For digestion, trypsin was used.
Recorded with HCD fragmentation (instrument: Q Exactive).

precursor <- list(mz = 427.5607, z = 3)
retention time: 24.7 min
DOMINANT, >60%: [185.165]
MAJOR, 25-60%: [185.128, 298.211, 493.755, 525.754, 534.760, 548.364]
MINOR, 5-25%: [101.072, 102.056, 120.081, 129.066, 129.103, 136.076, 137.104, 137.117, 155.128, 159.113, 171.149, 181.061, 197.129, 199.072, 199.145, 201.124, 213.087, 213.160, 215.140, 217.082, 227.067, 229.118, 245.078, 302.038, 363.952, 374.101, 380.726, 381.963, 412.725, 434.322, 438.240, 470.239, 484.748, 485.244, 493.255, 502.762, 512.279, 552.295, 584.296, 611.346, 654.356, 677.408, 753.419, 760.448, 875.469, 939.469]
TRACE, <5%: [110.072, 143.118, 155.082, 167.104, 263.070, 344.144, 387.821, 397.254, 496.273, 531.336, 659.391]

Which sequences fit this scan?
#1 LVEDM(ox)ENK(+8)IR(+10) (0.99)

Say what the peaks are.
{"a2": 185.17, "y1": 185.13, "y8-H2O 2+": 525.75, "y2": 298.21, "y8 2+": 534.76, "y4": 548.36, "int(VE-CO)": 201.12, "E immonium": 102.06, "y6 2+": 412.73, "y8-CH4SO 2+": 502.76, "y3": 434.32, "y5": 677.41, "y6-CH4SO 2+": 380.73, "y7 2+": 470.24, "y7-CH4SO 2+": 438.24, "y9-CH4SO 2+": 552.30, "y7-CH4SO": 875.47, "b2": 213.16, "y9 2+": 584.30, "y6-CH4SO": 760.45, "int(VE)": 229.12, "int(ED-H2O)": 227.07, "y7": 939.47, "int(ED)": 245.08, "int(ED-CO)": 217.08, "y4-NH3": 531.34, "int(VED)": 344.14, "int(DM(ox))": 263.07, "y5-H2O": 659.39}

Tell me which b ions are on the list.
b2.

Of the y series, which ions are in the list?
y1, y2, y3, y4, y5, y6, y7, y8 and y9.